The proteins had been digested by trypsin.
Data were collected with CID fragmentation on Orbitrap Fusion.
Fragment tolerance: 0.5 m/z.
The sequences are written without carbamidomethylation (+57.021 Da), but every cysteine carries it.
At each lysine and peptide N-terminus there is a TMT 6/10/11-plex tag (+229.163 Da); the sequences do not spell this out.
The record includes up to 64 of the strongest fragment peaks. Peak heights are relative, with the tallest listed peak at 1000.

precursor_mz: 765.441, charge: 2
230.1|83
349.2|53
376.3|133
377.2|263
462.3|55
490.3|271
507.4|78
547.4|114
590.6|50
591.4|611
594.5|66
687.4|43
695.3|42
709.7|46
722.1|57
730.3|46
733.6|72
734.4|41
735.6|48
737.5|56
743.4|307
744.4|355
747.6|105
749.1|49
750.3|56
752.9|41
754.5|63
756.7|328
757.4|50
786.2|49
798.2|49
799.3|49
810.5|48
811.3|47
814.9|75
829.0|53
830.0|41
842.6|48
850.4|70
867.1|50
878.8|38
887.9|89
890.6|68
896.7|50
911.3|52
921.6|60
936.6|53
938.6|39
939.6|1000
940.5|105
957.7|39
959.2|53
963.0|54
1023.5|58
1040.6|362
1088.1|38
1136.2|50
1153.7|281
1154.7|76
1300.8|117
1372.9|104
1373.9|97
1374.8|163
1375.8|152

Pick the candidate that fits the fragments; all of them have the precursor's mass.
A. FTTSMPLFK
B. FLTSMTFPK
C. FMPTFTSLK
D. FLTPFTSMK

Choose D, FLTPFTSMK. Matched b and y fragment ions: 5 for A, 8 for B, 4 for C and 13 for D.

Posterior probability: 99%
Labelled peaks: 939.6: y6, 591.4: b3, 1040.6: y7, 756.7: precursor-H2O 2+, 1153.7: y8, 490.3: b2, 377.2: b1, 376.3: y1, 940.5: y6 isotope, 507.4: y2, 1154.7: b8, 594.5: y3, 921.6: y6-H2O, 462.3: a2, 349.2: a1, 936.6: b6, 842.6: y5